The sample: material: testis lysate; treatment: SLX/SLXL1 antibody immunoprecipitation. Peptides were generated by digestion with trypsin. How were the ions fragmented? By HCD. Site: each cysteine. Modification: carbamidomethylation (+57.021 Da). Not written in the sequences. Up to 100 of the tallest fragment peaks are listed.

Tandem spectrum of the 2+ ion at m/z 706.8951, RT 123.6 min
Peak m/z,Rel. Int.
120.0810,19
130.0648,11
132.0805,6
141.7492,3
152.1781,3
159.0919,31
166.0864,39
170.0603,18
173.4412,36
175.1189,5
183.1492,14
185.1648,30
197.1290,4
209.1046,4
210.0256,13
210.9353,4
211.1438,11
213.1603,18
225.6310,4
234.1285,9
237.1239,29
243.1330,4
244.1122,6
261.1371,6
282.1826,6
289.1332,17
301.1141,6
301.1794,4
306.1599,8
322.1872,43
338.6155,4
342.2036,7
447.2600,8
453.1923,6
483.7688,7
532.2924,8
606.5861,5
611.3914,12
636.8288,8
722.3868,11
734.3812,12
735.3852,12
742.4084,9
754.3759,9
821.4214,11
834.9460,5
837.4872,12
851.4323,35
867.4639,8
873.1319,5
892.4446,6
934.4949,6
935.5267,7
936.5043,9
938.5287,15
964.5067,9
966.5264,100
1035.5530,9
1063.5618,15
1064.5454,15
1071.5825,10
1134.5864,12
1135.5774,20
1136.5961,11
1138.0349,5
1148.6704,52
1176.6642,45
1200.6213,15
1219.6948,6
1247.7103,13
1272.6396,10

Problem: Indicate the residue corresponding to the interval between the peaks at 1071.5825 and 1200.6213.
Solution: Delta = 129.0388; match: glutamate (E) (residue mass 129.0426).

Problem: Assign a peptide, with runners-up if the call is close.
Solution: {"VLEIRPEEPIAF": "very strong"}

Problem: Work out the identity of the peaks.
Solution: 120.0810 (imm(F)), 166.0864 (y1), 185.1648 (a2), 213.1603 (b2), 237.1239 (y2), 282.1826 (internal PIA), 342.2036 (b3), 447.2600 (y4), 483.7688 (b8²⁺), 532.2924 (b9²⁺), 611.3914 (b5), 837.4872 (b7), 938.5287 (a8), 966.5264 (b8), 1071.5825 (y9), 1148.6704 (a10), 1176.6642 (b10), 1200.6213 (y10), 1247.7103 (b11)